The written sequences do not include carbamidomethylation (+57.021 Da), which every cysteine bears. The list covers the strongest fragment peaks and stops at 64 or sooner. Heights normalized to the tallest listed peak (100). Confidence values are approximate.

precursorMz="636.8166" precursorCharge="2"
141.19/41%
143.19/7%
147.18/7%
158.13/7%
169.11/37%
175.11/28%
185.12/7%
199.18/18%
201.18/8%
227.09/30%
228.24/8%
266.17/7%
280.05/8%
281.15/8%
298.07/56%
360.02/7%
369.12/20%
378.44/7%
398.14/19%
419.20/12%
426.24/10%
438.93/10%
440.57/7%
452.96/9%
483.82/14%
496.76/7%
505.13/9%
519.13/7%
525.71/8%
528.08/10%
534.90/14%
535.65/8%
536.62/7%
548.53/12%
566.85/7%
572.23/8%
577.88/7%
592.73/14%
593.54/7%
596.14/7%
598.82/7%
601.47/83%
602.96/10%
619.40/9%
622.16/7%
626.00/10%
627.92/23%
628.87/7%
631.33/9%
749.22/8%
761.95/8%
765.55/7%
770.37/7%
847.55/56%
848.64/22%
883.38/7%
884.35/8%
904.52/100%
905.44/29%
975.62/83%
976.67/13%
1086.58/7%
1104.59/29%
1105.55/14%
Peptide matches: {"APEAGPTTELMR": "very strong"}
Modified residues: none | Monoisotopic mass: 1271.6180 Da | Share of listed intensity explained: 68% | Cleavages seen: 8 of 11 | From protein: SAM-dependent methyltransferase (BK022_17430, A0A1S1P4Z0) | Organism: Methylorubrum extorquens
Identified fragments:
  141.19 a2
  158.13 y1-NH3
  169.11 b2
  175.11 y1
  280.05 b3-H2O
  298.07 b3
  369.12 b4
  398.14 a5
  419.20 y3
  426.24 b5
  452.96 y8^2
  505.13 b6-H2O
  548.53 y4
  601.47 y11^2
  627.92 p-H2O^2
  631.33 y5-H2O
  847.55 y7
  848.64 y7+i
  904.52 y8
  905.44 y8+i
  975.62 y9
  976.67 y9+i
  1086.58 y10-H2O
  1104.59 y10
  1105.55 y10+i

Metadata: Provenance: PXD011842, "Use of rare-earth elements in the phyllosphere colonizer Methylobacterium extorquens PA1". Sample organism: Methylorubrum extorquens PA1. Sample conditions: strain: PA1; material: bacterial cells; setting: in planta (Arabidopsis thaliana phyllosphere). Cleavage enzyme: trypsin. Setup: Orbitrap Fusion, HCD. Low-resolution MS/MS; allow 0.5 m/z on fragment masses.